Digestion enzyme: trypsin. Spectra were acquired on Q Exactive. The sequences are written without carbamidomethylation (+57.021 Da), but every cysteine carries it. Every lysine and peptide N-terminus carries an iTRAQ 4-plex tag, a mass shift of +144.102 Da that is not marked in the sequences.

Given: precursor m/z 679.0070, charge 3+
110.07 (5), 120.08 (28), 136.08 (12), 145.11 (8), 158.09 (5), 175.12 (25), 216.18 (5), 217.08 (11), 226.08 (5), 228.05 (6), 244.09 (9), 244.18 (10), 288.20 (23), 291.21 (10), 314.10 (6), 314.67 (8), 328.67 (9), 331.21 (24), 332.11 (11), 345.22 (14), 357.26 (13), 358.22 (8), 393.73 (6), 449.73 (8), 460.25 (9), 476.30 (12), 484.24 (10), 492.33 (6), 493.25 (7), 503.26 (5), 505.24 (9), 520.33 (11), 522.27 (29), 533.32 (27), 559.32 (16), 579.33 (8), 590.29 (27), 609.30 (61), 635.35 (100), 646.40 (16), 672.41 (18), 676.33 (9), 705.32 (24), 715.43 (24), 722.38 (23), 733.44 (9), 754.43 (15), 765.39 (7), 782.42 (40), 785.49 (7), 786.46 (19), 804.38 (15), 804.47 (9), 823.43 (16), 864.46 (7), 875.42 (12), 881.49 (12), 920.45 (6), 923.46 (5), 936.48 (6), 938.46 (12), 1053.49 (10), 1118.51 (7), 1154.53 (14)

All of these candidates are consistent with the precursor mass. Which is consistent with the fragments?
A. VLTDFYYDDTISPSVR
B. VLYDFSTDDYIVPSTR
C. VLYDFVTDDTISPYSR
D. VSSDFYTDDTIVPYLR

C, peptide VLYDFVTDDTISPYSR. Number of matched b and y ions: 3 for A, 9 for B, 14 for C and 4 for D.

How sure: confident
Peak identities: 120.08 is immonium F, 136.08 is immonium Y, 145.11 is intact tag, 158.09 is y1-NH3, 175.12 is y1, 216.18 is a1, 217.08 is internal TD, 244.18 is b1, 314.10 is internal TDD-H2O, 332.11 is internal TDD, 357.26 is b2, 492.33 is a3, 505.24 is y4-NH3, 520.33 is b3, 522.27 is y4, 609.30 is y5, 635.35 is b4, 722.38 is y6, 754.43 is a5, 782.42 is b5, 823.43 is y7, 881.49 is b6, 920.45 is y8-H2O, 938.46 is y8, 1053.49 is y9, 1154.53 is y10